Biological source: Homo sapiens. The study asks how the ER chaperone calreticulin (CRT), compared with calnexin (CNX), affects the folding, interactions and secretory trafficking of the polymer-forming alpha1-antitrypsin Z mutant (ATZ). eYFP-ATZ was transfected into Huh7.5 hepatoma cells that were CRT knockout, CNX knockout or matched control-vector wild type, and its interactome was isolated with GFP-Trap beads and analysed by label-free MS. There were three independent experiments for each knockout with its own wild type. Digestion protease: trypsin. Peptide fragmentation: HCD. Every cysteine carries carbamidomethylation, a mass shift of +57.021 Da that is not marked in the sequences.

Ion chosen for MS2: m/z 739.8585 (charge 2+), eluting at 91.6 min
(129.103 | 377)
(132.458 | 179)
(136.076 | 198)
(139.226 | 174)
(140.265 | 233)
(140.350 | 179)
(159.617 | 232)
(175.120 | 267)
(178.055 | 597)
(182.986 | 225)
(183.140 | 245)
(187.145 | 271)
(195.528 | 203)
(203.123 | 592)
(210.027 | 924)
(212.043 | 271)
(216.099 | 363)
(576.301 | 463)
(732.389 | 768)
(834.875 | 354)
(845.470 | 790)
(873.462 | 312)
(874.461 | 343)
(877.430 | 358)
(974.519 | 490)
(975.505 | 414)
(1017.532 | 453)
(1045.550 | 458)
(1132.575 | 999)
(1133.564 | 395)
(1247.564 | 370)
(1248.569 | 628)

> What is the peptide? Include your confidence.
AGSMSAELGVGCALR, secure, 99%

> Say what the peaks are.
175.120 y1, 216.099 b3, 576.301 y5, 732.389 y7, 845.470 y8, 974.519 y9, 1045.550 y10, 1132.575 y11

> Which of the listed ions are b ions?
b3.

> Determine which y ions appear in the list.
y1, y5, y7, y8, y9, y10 and y11.

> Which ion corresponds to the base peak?
m/z: 1132.575 | Ion: y11 | Description: the last 11 residues (SAELGVGCALR), charge 1+

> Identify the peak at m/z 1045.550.
The peak at m/z 1045.550 is assigned to y10, which represents the last 10 residues (AELGVGCALR), charge 1+.